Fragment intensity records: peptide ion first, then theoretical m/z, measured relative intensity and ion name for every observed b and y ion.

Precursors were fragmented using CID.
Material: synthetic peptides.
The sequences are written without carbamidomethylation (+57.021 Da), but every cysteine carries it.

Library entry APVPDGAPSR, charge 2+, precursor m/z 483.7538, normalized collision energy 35
169.0972:107 [b2+] 175.1190:4 [y1+] 244.1348:1 [y5++] 262.1510:1 [y2+]
268.1656:219 [b3+] 301.6483:1 [y6++] 350.1747:269 [y7++] 359.2037:31 [y3+]
365.2183:5 [b4+] 399.7089:216 [y8++] 430.2408:8 [y4+] 448.2352:54 [y9++]
480.2453:1 [b5+] 487.2623:12 [y5+] 537.2667:4 [b6+] 602.2892:29 [y6+]
608.3038:14 [b7+] 699.3420:999 [y7+] 705.3566:1 [b8+] 792.3887:2 [b9+]
798.4105:59 [y8+] 895.4632:1 [y9+]

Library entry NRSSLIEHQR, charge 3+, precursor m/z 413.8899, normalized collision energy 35
136.0793:46 [b2++] 152.0924:4 [y2++] 175.1190:248 [y1+] 220.6219:433 [y3++]
223.1113:38 [b4++] 271.1513:46 [b2+] 285.1432:198 [y4++] 303.1775:323 [y2+]
336.1954:638 [b6++] 341.6852:342 [y5++] 358.1833:102 [b3+] 398.2272:246 [y6++]
400.7167:275 [b7++] 440.2365:752 [y3+] 445.2154:237 [b4+] 469.2462:272 [b8++]
485.2592:166 [y8++] 533.2755:374 [b9++] 558.2994:880 [b5+] 563.3098:318 [y9++]
569.2791:999 [y4+] 671.3835:286 [b6+] 682.3631:111 [y5+] 795.4471:3 [y6+]
800.4261:173 [b7+]

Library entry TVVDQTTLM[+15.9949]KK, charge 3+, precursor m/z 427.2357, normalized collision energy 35
138.1075:1 [y2++] 147.1128:2 [y1+] 201.1234:115 [b2+] 268.1673:1 [y4++]
275.2078:1 [y2+] 300.1918:5 [b3+] 318.6911:1 [y5++] 369.2149:1 [y6++]
415.2187:29 [b4+] 433.2442:13 [y7++] 490.7577:36 [y8++] 535.3272:4 [y4+]
540.2919:999 [y9++] 543.2773:1 [b5+] 567.2972:2 [b10++] 589.8261:37 [y10++]
636.3749:2 [y5+] 644.3250:1 [b6+] 737.4226:1 [y6+] 745.3727:1 [b7+]
858.4567:1 [b8+] 865.4811:1 [y7+] 980.5081:1 [y8+] 1005.4921:1 [b9+]

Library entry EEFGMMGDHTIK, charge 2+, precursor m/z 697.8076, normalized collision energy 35
259.0925:68 [b2+] 260.1969:45 [y2+] 361.2445:69 [y3+] 406.1609:38 [b3+]
463.1823:18 [b4+] 466.7201:32 [y8++] 495.2308:130 [y9++] 498.3035:165 [y4+]
568.7650:999 [y10++] 594.2228:66 [b5+] 613.3304:81 [y5+] 624.7548:50 [b11++]
633.2863:71 [y11++] 670.3519:601 [y6+] 725.2633:59 [b6+] 782.2848:16 [b7+]
801.3923:624 [y7+] 897.3117:57 [b8+] 932.4329:179 [y8+] 989.4543:340 [y9+]
1034.3706:81 [b9+] 1135.4183:59 [b10+] 1136.5227:241 [y10+] 1248.5023:133 [b11+]
1265.5653:3 [y11+]

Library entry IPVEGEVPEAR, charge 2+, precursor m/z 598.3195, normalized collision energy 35
175.1190:5 [y1+] 211.1441:43 [b2+] 246.1561:143 [y2+] 286.1635:5 [y5++]
310.2125:32 [b3+] 375.1987:5 [y3+] 379.1956:2 [y7++] 439.2551:77 [b4+]
443.7169:4 [y8++] 472.2514:260 [y4+] 493.2511:18 [y9++] 496.2766:16 [b5+]
541.7775:999 [y10++] 571.3198:134 [y5+] 625.3192:41 [b6+] 700.3624:61 [y6+]
724.3876:110 [b7+] 757.3839:355 [y7+] 821.4404:2 [b8+] 886.4265:401 [y8+]
950.4829:126 [b9+] 985.4949:200 [y9+] 1021.5201:6 [b10+] 1082.5476:36 [y10+]

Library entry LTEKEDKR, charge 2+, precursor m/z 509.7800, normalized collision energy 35
175.1190:172 [y1+] 215.1390:15 [b2+] 274.1454:10 [y4++] 301.1632:10 [b5++]
303.2139:969 [y2+] 338.1928:39 [y5++] 344.1816:19 [b3+] 358.6767:16 [b6++]
402.7141:74 [y6++] 418.2408:43 [y3+] 453.2380:167 [y7++] 472.2766:64 [b4+]
547.2834:70 [y4+] 601.3192:37 [b5+] 675.3784:87 [y5+] 716.3461:999 [b6+]
804.4210:61 [y6+] 844.4411:86 [b7+] 905.4687:25 [y7+]

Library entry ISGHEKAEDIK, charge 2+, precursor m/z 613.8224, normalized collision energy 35
201.1234:10 [b2+] 258.1448:29 [b3+] 260.1969:170 [y2+] 288.1554:42 [y5++]
352.2029:38 [y6++] 362.1928:27 [b7++] 375.2238:52 [y3+] 395.2037:697 [b4+]
416.7242:106 [y7++] 426.7141:295 [b8++] 484.2276:380 [b9++] 485.2536:325 [y8++]
513.7643:190 [y9++] 524.2463:153 [b5+] 540.7697:686 [b10++] 557.2804:484 [y10++]
575.3035:398 [y5+] 652.3413:82 [b6+] 703.3985:131 [y6+] 723.3784:45 [b7+]
832.4411:999 [y7+] 852.4210:140 [b8+] 967.4479:374 [b9+] 969.5000:26 [y8+]
1026.5215:68 [y9+] 1080.5320:985 [b10+] 1113.5535:29 [y10+]